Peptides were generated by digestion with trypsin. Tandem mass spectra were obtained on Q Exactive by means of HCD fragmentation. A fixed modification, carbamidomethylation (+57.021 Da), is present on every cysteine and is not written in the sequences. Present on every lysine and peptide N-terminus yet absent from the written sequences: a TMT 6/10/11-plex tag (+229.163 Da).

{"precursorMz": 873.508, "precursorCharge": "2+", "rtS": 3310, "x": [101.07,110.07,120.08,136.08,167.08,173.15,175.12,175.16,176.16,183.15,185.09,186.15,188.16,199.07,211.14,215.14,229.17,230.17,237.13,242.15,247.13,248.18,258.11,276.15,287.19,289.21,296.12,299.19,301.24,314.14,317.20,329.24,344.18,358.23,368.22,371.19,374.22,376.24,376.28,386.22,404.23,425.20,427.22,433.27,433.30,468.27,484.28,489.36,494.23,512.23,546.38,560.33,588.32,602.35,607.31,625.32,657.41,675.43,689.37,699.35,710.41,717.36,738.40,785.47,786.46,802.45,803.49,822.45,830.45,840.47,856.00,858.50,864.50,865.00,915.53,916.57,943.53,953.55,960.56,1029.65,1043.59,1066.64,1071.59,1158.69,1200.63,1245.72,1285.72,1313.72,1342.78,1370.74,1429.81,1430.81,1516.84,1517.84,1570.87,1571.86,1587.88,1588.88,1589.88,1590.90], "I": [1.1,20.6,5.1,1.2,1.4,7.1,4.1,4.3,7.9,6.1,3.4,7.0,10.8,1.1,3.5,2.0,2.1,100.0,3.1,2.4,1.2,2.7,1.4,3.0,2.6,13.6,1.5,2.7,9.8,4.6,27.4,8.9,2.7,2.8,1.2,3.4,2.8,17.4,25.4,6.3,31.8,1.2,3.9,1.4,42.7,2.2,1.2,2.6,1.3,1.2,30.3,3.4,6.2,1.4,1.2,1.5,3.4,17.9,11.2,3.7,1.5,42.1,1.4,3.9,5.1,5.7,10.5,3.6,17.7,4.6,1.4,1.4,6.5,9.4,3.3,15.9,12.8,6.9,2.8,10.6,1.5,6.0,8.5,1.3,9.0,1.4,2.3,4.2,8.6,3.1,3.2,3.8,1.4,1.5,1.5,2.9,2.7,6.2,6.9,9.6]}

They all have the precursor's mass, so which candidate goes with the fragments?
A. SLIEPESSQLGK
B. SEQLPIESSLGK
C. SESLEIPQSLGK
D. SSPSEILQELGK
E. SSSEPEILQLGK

SSPSEILQELGK, option D.

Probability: 0.99
Peak identities: [(101.07, "imm. Q"), (167.08, "SP-H2O internal"), (185.09, "SP internal"), (230.17, "tag ion"), (242.15, "LQ internal"), (258.11, "QE internal"), (289.21, "a1"), (296.12, "PSE-H2O internal"), (314.14, "PSE internal"), (317.20, "b1"), (371.19, "LQE internal"), (376.24, "a2"), (376.28, "y1"), (386.22, "b2-H2O"), (404.23, "b2"), (427.22, "PSEI internal"), (433.30, "y2"), (484.28, "EILQ internal"), (546.38, "y3"), (560.33, "a4"), (588.32, "b4"), (657.41, "y4-H2O"), (675.43, "y4"), (689.37, "a5"), (699.35, "b5-H2O"), (717.36, "b5"), (785.47, "y5-H2O"), (786.46, "y5-NH3"), (802.45, "a6"), (803.49, "y5"), (830.45, "b6"), (864.50, "parent-H2O^2"), (865.00, "parent-NH3^2"), (915.53, "a7"), (916.57, "y6"), (943.53, "b7"), (1029.65, "y7"), (1043.59, "a8"), (1071.59, "b8"), (1158.69, "y8"), (1200.63, "b9"), (1245.72, "y9"), (1285.72, "a10"), (1313.72, "b10"), (1342.78, "y10"), (1370.74, "b11"), (1429.81, "y11"), (1430.81, "y11 13C")]